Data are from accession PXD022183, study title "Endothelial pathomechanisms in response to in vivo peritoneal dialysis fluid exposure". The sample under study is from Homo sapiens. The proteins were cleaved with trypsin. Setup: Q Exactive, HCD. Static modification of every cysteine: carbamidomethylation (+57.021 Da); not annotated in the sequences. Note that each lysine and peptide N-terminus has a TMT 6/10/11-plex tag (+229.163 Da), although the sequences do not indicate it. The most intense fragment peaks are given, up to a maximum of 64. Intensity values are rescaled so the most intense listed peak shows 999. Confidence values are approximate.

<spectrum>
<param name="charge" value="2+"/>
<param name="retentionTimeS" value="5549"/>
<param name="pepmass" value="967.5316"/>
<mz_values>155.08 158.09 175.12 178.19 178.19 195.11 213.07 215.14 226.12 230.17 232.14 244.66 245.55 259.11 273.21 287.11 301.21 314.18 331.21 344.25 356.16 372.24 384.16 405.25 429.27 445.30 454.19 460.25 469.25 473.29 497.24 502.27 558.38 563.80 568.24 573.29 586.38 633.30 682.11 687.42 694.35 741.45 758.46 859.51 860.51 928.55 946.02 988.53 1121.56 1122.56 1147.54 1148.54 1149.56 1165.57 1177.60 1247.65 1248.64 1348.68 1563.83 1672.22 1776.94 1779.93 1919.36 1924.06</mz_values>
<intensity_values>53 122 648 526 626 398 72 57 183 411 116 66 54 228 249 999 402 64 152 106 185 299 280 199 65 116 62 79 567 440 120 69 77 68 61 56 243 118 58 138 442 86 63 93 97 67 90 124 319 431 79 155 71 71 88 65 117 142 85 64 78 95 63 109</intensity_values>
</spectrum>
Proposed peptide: AATITATSPGALW[Trp->Kynurenin]GLDR 0.90
Elemental formula: C82[13C]4H141N22[15N]O27
Theoretical neutral mass: 1933.0472 Da
Error: +0.8 ppm
Explained intensity: 35%
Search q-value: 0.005
From protein: cAMP-dependent protein kinase type II-beta regulatory subunit (PRKAR2B, P31323)
Position in protein: 233-249
Taxon: Homo sapiens
Order taken from the database: P9-W13, G14-D16
Fragment ions: 158.09 is y_1-NH3, 175.12 is y_1, 226.12 is int. PGA, 230.17 is tag ion, 273.21 is a_1, 301.21 is b_1, 344.25 is a_2, 372.24 is b_2, 445.30 is a_3, 460.25 is y_4, 473.29 is b_3, 558.38 is a_4, 586.38 is b_4, 633.30 is y_5-NH3, 687.42 is b_5, 758.46 is b_6, 859.51 is b_7, 860.51 is b_7 isotope, 988.53 is y_9, 1247.65 is y_12, 1348.68 is y_13